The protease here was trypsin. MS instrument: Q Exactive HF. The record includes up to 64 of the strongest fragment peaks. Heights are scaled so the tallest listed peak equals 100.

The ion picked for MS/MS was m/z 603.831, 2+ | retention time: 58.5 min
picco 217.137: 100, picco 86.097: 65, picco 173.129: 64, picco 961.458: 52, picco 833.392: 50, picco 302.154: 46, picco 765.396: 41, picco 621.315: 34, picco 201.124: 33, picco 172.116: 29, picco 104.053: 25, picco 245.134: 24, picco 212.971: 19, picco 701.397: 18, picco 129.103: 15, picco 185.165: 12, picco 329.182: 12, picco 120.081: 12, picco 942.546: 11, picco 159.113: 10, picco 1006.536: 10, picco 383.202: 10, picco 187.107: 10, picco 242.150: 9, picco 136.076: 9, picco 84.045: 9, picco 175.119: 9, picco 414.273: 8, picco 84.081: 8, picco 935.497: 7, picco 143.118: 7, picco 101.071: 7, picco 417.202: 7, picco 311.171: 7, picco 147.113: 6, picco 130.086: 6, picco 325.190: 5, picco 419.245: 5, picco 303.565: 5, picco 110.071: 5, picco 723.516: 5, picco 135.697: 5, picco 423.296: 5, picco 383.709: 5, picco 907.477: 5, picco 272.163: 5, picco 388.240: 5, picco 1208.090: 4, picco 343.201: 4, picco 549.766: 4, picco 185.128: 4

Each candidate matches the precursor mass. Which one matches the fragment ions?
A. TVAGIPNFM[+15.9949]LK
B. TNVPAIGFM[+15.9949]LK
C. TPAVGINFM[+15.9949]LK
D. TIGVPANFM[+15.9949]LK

A fits best. Tally of matched b and y ions: 8 for A, 1 for B, 1 for C and 3 for D.

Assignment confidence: high, 99%
Peak labels:
ion	m/z
Imm-K-NH3	84.081
Imm-L/I	86.097
Imm-M	104.053
Imm-F	120.081
y1-H2O	129.103
y1-NH3	130.086
y1	147.113
a2	173.129
b2	201.124
internal AGI	242.150
b3	272.163
b4-H2O	311.171
internal IPN	325.190
b4	329.182
y6++	383.202
y6-CH4SO	701.397
y6	765.396
y8	935.497
y9-CH4SO	942.546
y9	1006.536